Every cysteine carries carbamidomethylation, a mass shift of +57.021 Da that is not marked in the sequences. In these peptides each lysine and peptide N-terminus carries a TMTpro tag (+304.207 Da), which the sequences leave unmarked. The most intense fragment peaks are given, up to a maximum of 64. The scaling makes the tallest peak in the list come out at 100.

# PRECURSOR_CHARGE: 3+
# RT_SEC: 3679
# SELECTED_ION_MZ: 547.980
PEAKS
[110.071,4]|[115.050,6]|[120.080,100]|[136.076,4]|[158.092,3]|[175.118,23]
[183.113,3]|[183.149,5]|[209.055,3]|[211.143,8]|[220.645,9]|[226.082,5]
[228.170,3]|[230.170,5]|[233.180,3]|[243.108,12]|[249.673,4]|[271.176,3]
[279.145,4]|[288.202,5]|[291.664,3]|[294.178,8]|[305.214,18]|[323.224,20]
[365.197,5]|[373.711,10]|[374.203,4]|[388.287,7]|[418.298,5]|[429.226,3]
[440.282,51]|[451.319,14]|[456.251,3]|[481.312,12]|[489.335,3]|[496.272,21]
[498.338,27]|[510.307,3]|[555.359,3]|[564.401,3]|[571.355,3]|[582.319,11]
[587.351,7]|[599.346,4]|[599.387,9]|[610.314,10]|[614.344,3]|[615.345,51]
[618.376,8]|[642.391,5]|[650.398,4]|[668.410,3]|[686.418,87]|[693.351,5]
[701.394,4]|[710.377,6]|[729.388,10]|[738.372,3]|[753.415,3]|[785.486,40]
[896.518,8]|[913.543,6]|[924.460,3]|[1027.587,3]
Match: FYNQVSTPLLR, high, 99%
Modifications: only the fixed ones | Elemental formula: C70[13C]7H121N17[15N]2O20 | Theoretical neutral mass: 1640.9211 Da | Intensity explained: 62% | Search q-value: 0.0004 | Species: Homo sapiens | Neutral mass: 1640.918 Da | Order not shown by the fragments: F1-Y2, P8-L9
Fragment assignments:
y1: 175.118
y2: 288.202
y4: 498.338
y4^2: 249.673
y5: 599.387
y6: 686.418
y7: 785.486
y8: 913.543
y9: 1027.587
b2: 615.345
b3: 729.388
y1-17: 158.092
y2-17: 271.176
y4-17: 481.312
y6-18: 668.410
y8-17: 896.518
a2: 587.351
a3: 701.394
internal-PL-28: 183.149
internal-PL: 211.143
internal-NQ: 243.108
immonium F: 120.080
immonium Y: 136.076
whole tag: 305.214

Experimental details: organism=Homo sapiens. Digested with trypsin. The fragmentation method was HCD, and the measurements were made on Orbitrap Exploris 480.